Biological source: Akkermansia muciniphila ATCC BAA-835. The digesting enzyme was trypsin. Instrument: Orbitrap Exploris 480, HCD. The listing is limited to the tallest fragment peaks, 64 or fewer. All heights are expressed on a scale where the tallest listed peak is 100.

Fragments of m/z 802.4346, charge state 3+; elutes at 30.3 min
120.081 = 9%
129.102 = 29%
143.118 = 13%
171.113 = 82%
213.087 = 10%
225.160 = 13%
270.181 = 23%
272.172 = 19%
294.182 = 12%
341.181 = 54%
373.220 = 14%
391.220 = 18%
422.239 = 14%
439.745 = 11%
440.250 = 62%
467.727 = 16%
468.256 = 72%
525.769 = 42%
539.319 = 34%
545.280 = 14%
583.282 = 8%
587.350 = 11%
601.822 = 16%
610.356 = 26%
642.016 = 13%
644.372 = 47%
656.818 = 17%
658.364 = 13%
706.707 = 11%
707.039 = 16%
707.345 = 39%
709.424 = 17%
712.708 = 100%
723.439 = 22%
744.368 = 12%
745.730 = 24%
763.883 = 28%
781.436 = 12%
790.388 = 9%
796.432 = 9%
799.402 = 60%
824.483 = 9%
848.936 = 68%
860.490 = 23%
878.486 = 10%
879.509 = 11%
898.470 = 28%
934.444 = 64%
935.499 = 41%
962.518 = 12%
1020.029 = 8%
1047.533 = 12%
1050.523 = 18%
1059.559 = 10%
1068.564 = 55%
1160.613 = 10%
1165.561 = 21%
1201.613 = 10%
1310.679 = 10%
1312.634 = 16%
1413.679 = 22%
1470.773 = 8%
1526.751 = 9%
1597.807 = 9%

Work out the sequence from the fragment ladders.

The 3+ precursor at m/z 802.4346 corresponds to a neutral mass of 2404.282 Da.

For the y series, read from the C-terminus and start from water plus a proton (19.018):
y2 272.172: +253.154 = possibly P + R (order not shown)
y3 373.220: +101.048 = T
y5 587.350: +214.130 = possibly L/I + T (order not shown)
y6 644.372: +57.022 = G
y7 781.436: +137.064 = H
y8 878.486: +97.050 = P
y9 935.499: +57.013 = G
y10 1050.523: +115.024 = D
y11 1165.561: +115.038 = D
y12 1312.634: +147.073 = F
y13 1413.679: +101.045 = T
y14 1526.751: +113.072 = L/I
y15 1597.807: +71.056 = A
Spacing between the final y ion and MH+: 807.48 = a stretch that the mass alone does not identify

The b series is read from the N-terminus and starts from a proton (1.007):
b2 171.113: +170.106 = possibly A + V, or G + L/I (order not shown)
b3 270.181: +99.068 = V
b ion 610.356: +340.175 = a stretch that the mass alone does not identify
b ion 709.424: +99.068 = V
b ion 1470.773: +761.349 = a stretch that the mass alone does not identify

b 709.424 plus y 1597.807 differs from the neutral mass plus two protons by 99.07 = V

Result: {170.106}V{340.175}VVALTFDDGPHG{214.130}T{253.154}, incomplete where a mass is shown. I and L are not distinguished.

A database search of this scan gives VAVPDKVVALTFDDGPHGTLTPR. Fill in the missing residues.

170.106 = VA (calculated 170.106)
340.175 = PDK (calculated 340.175)
214.130 = TL (calculated 214.132)
253.154 = PR (calculated 253.154)
Its calculated mass is 2404.275 Da, and the precursor gives 2404.282.

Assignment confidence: confident, 99%
Peak identities:
ion	m/z
y2	272.172
y3	373.220
y5	587.350
y5^2	294.182
y6	644.372
y7	781.436
y7^2	391.220
y8	878.486
y8^2	439.745
y9	935.499
y9^2	468.256
y10	1050.523
y10^2	525.769
y11	1165.561
y11^2	583.282
y12	1312.634
y12^2	656.818
y13	1413.679
y13^2	707.345
y14	1526.751
y14^2	763.883
y15	1597.807
y15^2	799.402
y16^2	848.936
y17^2	898.470
y18^2	962.518
y19^2	1020.029
y20^2	1068.564
y20^3	712.708
y21^3	745.730
b2	171.113
b3	270.181
b6	610.356
b7	709.424
b14	1470.773
y15-18^2	790.388
y20-18^2	1059.559
a2	143.118
precursor-18^3	796.432
internal PD	213.087
internal PDK	341.181
internal VPDK	440.250
internal PDKVV	539.319
F immonium	120.081